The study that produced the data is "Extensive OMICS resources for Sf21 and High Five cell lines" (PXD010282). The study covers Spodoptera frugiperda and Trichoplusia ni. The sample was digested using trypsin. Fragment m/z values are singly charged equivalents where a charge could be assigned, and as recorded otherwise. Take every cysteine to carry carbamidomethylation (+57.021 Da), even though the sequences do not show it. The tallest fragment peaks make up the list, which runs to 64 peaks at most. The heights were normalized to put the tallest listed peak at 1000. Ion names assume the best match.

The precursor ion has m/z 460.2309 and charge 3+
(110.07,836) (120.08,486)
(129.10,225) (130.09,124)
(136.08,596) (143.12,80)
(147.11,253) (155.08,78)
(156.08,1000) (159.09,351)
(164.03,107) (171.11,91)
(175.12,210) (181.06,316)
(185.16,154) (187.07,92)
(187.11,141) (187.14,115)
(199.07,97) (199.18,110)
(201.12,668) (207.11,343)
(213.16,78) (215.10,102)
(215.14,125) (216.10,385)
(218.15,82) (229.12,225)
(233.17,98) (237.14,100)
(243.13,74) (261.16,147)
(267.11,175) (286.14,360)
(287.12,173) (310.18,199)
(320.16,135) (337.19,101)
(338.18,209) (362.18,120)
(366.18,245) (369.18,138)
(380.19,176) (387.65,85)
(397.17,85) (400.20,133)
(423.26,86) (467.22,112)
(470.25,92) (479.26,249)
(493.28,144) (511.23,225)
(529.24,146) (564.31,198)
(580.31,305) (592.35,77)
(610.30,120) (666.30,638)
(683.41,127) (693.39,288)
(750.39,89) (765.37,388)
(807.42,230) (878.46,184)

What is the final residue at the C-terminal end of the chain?
Histidine, written H.

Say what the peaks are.
ion	m/z
y1 +H	156.08
y2 +M	287.12
y3 +I	400.20
y4 +E	529.24
y5 +H	666.30
y6 +V	765.37
y7 +I	878.46
b2 +SQ	216.10
y4-H2O	511.23
b2-NH3	199.07
int. ADV	286.14
int. HEI-H2O	362.18
int. VHE	366.18
int. HEI	380.19
int. IVHE	479.26
immonium H	110.07

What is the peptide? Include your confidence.
SQADVIVHEIMH
Confidence in the match: near certain, 99%
Not ruled out: n/a